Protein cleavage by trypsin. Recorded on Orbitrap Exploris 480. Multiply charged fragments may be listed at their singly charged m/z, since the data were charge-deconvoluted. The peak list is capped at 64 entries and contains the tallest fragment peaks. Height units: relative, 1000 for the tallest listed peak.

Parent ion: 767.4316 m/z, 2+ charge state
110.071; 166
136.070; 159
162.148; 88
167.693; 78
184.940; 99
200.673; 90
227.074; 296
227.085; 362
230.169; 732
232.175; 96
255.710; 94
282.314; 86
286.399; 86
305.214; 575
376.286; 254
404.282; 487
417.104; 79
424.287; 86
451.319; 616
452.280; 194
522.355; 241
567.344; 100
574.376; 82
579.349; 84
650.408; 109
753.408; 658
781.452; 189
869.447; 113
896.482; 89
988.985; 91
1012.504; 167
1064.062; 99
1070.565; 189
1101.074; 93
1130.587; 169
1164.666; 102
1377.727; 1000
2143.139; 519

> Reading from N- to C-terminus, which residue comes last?
Lysine, symbol K.

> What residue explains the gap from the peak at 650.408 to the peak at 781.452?
Taking the difference yields 131.044, in agreement with methionine (M), residue mass 131.040.

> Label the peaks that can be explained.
[(451.32, "y1+"), (522.36, "y2+"), (650.41, "y3+"), (781.45, "y4+"), (896.48, "y5+"), (1130.59, "y7+"), (404.28, "b1+"), (567.34, "b2+"), (753.41, "b4+"), (1012.50, "b6+"), (376.29, "a1+"), (305.21, "intact tag")]

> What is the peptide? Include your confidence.
* [+304.2071]-VYADMQAK[+304.2071] - 0.99

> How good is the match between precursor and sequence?
Error -2.1 ppm vs. calculated m/z 767.4332.